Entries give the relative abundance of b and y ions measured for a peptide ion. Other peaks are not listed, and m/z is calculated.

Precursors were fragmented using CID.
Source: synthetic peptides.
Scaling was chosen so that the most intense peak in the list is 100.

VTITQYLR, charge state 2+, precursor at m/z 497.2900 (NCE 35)
175.119	7	y1
201.123	23	b2
288.203	16	y2
314.207	2	b3
340.690	1	y5^2
397.232	37	y6^2
415.255	12	b4
447.756	9	y7^2
451.266	26	y3
543.314	6	b5
579.325	31	y4
680.373	87	y5
706.377	5	b6
793.457	100	y6
819.461	7	b7
894.504	13	y7

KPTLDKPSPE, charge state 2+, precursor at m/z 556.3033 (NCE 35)
226.155	54	b2
245.113	73	y2
327.203	3	b3
332.145	6	y3
342.208	1	b6^2
390.734	4	b7^2
393.206	2	y7^2
429.198	24	y4
434.250	3	b8^2
440.287	16	b4
443.729	4	y8^2
482.777	25	b9^2
492.256	100	y9^2
672.320	24	y6
683.409	26	b6
780.461	6	b7
785.404	32	y7
867.493	33	b8
886.452	59	y8
983.504	84	y9

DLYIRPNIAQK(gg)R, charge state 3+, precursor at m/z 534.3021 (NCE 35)
229.118	6	b2
308.680	1	y4^2
392.182	4	b3
417.257	1	y2
470.770	2	y7^2
493.277	3	b8^2
505.266	1	b4
545.315	5	y3
548.820	7	y8^2
605.362	40	y9^2
616.353	2	y4
661.367	2	b5
686.894	100	y10^2

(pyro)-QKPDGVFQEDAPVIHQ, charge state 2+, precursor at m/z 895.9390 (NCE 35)
284.135	21	y2
337.187	2	b3
397.219	16	y3
442.219	3	b8^2
452.214	37	b4
496.288	4	y4
506.740	7	b9^2
509.235	5	b5
518.757	11	y9^2
564.254	1	b10^2
592.291	2	y10^2
593.341	46	y5
599.772	4	b11^2
608.304	27	b6
641.825	1	y11^2
648.299	6	b12^2
664.378	73	y6
670.336	2	y12^2
697.833	3	b13^2
727.849	6	y13^2
754.375	2	b14^2
755.372	16	b7
776.376	80	y14^2
779.405	23	y7
822.904	100	b15^2
840.423	3	y15^2
883.431	9	b8
908.447	14	y8
1012.473	16	b9
1036.506	13	y9
1127.500	90	b10
1183.574	69	y10
1198.537	32	b11
1282.643	4	y11
1295.590	1	b12
1339.664	43	y12
1394.659	29	b13
1454.691	3	y13
1507.743	69	b14
1551.744	3	y14
1644.802	3	b15

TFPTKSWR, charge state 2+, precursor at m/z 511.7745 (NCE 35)
249.123	5	b2
387.716	100	y6^2
448.230	4	y3
461.251	2	y7^2
576.325	5	y4
677.373	4	y5
774.426	33	y6

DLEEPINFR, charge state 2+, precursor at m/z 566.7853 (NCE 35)
229.118	18	b2
322.187	7	y2
323.687	8	y5^2
358.161	18	b3
436.230	10	y3
452.730	23	y7^2
487.203	51	b4
509.272	2	y8^2
549.314	4	y4
646.367	100	y5
697.340	4	b6
775.410	48	y6
811.383	4	b7
904.452	33	y7
958.452	2	b8